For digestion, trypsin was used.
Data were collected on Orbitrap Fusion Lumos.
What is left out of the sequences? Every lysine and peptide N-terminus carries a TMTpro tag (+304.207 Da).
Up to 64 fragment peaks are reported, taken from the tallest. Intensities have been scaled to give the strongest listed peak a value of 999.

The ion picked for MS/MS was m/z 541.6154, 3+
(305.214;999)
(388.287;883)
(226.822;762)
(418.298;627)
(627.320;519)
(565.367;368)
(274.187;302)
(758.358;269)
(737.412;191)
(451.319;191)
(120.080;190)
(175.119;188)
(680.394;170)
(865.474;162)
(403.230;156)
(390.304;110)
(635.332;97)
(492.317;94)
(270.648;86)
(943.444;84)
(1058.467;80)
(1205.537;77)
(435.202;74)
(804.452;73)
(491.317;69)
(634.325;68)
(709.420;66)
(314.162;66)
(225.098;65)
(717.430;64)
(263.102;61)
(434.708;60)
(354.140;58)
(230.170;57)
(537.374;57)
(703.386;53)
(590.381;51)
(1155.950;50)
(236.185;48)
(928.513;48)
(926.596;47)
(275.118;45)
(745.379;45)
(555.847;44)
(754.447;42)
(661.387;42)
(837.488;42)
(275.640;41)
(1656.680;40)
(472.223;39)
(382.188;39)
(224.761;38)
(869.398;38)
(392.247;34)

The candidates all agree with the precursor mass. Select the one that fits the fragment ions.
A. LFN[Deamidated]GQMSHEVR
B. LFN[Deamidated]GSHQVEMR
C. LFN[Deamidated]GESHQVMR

Selected: A, LFN[Deamidated]GQMSHEVR. Series b and y, matched ions: 16 for A, 10 for B and 9 for C.

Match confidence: very high
Fragment assignments: intact tag = 305.214, b1+ = 418.298, y5+ = 627.320, b2+ = 565.367, y2+ = 274.187, y6+ = 758.358, b4+ = 737.412, imm. F = 120.080, y1+ = 175.119, b3+ = 680.394, b5+ = 865.474, y3+ = 403.230, a1+ = 390.304, y4++ = 270.648, y8+ = 943.444, y9+ = 1058.467, y10+ = 1205.537, y7-NH3++ = 435.202, a4+ = 709.420, y5++ = 314.162, internal SH = 225.098, internal FN[Deamidated] = 263.102, y7-H2O++ = 434.708, internal SHE = 354.140, a2+ = 537.374, y8++ = 472.223, y7-NH3+ = 869.398